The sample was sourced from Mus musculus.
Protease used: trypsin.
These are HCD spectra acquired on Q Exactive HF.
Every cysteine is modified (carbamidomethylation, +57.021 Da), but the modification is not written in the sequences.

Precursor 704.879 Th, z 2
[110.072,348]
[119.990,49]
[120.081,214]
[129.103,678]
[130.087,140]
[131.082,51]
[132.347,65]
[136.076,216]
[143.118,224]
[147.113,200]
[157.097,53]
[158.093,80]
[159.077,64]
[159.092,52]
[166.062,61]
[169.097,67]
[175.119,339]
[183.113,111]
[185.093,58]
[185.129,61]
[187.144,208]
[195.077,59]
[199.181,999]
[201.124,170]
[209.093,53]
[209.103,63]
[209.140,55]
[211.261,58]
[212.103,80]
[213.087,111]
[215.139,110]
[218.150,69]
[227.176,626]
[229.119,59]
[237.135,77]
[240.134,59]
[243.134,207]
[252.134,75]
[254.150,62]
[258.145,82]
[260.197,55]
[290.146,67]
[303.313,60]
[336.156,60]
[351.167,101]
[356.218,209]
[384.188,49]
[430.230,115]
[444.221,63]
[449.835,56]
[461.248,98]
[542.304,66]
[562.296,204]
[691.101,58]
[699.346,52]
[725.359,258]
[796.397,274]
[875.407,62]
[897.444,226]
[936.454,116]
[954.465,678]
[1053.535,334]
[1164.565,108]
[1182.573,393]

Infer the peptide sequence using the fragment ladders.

Neutral mass 1407.743 Da (precursor m/z 704.879, 2+).

Reading the y ions from the C-terminus, with water plus a proton (19.018) as the start:
y1 175.119: +156.101 = R
y(n) 461.248: +286.129 = residues left unassigned
y(n) 562.296: +101.048 = T
y(n) 725.359: +163.063 = Y
y(n) 796.397: +71.038 = A
y(n) 897.444: +101.047 = T
y(n) 954.465: +57.021 = G
y(n) 1053.535: +99.070 = V
y(n) 1182.573: +129.038 = E
Difference between MH+ and the last y ion: 226.18 = tentatively L/I + L/I

The b series goes from the N-terminus, and its starting value is a proton (1.007):
b2 227.176: +226.169 = tentatively L/I + L/I
b3 356.218: +129.042 = E

Putting the steps together: <gap 226.169>EVGTAYT<gap 286.129>R. This is not a full sequence.

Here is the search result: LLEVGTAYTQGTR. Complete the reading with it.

226.169 = LL (calculated 226.168)
286.129 = QGT (calculated 286.128)
Peptide mass: 1407.736 Da (calculated).

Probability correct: 0.99
Fragment assignments: 129.103 VG-CO internal, 131.082 GT-CO internal, 136.076 Y immonium, 157.097 VG internal, 158.093 y1-NH3, 159.077 GT internal, 175.119 y1, 199.181 a2, 201.124 EV-CO internal, 215.139 LE-CO internal, 227.176 b2, 229.119 EV internal, 240.134 VGT-H2O internal, 243.134 LE internal, 258.145 VGT internal, 336.156 TAY internal, 356.218 b3, 444.221 y4-NH3, 461.248 y4, 562.296 y5, 725.359 y6, 796.397 y7, 897.444 y8, 936.454 y9-H2O, 954.465 y9, 1053.535 y10, 1164.565 y11-H2O, 1182.573 y11